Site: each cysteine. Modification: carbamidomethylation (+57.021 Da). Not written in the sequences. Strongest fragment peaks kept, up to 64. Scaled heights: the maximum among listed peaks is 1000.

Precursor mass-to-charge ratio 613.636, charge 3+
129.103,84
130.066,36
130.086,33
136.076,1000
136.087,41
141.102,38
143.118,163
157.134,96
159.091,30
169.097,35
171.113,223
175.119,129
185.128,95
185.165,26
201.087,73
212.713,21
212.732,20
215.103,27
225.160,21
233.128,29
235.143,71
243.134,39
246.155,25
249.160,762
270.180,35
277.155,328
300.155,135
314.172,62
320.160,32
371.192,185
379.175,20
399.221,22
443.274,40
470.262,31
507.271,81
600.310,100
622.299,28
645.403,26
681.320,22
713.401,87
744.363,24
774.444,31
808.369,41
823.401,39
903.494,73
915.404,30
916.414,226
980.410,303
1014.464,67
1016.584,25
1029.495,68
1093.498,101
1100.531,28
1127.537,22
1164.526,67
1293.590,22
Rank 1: LYVGLEAIGDADDKGM(ox)R
Confidence in the match: confident, 99%
Theoretical neutral mass: 1837.8880 Da | Matched intensity: 80% | Cleavages seen: 10 of 16 | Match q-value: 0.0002
Interpreted peaks: 136.076: imm. Y | 249.160: a2 | 277.155: b2 | 980.410: y9 | 916.414: y9-CH4SO | 171.113: internal GL | 371.192: internal GLEA | 143.118: internal GL-CO | 300.155: internal GLE | 175.119: y1 | 1093.498: y10 | 157.134: internal AI-CO | 185.128: internal AI | 507.271: y4 | 201.087: internal EA | 1029.495: y10-CH4SO | 1164.526: y11 | 314.172: internal LEA | 808.369: y7 | 443.274: y4-CH4SO | 243.134: internal LE | 270.180: internal VGL | 320.160: internal YVG | 622.299: y5 | 1100.531: y11-CH4SO | 744.363: y7-CH4SO | 399.221: internal VGLE | 1293.590: y12 | 379.175: y3
Probably mixed in: HVSDELAAIEEAGLTKR (3+, m/z 613.66): 645.403: y6 | 681.320: b6 | 774.444: y7 | 903.494: y8

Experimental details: The material is from Microbacterium sp. Sample details: strain: HG3. The peptides result from digestion with trypsin. Acquired on Q Exactive HF.